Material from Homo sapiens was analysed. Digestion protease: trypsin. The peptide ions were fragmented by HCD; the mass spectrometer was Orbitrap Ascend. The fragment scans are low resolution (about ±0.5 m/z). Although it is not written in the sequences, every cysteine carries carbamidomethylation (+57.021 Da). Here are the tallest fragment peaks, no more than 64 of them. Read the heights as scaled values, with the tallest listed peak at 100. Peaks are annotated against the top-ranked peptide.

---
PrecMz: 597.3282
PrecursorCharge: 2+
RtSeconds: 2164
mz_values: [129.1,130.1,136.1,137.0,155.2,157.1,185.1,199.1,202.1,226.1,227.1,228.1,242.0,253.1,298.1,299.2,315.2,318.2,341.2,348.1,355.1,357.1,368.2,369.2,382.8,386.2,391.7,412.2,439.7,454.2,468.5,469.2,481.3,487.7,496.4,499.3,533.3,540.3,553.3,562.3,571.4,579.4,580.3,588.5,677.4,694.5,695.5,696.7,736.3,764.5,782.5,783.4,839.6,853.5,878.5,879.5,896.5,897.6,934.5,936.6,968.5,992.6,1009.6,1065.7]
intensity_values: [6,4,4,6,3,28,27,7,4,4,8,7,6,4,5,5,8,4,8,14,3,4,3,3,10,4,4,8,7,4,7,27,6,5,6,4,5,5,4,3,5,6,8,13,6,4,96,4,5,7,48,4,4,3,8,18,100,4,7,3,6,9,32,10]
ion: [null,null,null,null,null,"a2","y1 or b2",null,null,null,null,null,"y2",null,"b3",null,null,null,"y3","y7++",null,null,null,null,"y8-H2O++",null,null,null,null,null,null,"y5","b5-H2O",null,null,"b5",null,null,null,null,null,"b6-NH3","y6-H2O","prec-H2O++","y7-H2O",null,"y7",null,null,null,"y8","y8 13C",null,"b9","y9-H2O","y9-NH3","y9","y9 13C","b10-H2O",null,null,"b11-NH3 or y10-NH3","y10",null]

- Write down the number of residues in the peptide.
  12 amino acid residues.

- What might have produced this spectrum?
  ALINSPEGAVGR[Label:13C(6)15N(4)], probability 99%